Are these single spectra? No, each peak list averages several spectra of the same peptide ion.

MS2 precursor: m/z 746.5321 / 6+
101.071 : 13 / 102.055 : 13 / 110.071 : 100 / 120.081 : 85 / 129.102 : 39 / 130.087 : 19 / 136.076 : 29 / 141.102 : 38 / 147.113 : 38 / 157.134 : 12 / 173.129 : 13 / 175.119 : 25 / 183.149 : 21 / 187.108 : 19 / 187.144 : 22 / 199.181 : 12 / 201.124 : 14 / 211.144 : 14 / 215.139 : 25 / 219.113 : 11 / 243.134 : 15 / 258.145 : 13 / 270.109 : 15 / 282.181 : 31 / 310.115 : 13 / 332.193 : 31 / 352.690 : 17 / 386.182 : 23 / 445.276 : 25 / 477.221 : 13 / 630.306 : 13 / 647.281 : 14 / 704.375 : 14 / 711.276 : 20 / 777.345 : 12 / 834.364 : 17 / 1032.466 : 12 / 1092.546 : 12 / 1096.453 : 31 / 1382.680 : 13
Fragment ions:
* 101.071 = immonium Q
* 110.071 = immonium H
* 120.081 = immonium F
* 129.102 = y1-H2O+
* 130.087 = y1-NH3+
* 136.076 = immonium Y
* 147.113 = y1+
* 173.129 = internal VT-CO
* 187.144 = internal TL-CO
* 201.124 = internal VT
* 215.139 = internal TL
* 258.145 = y2-NH3+
* 270.109 = internal GPD
* 282.181 = internal PAI
* 310.115 = internal GDH
* 332.193 = y3+
* 386.182 = b3+
* 445.276 = y4+
* 630.306 = b5+
* 711.276 = internal PFM[Oxidation]GFD
* 777.345 = b6+
* 834.364 = b7+
* 1032.466 = b9-CH4SO+
* 1096.453 = b9+
* 1382.680 = y13+
Suggested sequence: FTHPFM[Oxidation]GFDVPAILGDHVTLDAGTGAVHTAPGHGPDDYVIGQK
Estimated probability: 60%

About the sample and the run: Source species: Escherichia coli. For these spectra the fragmentation method was HCD.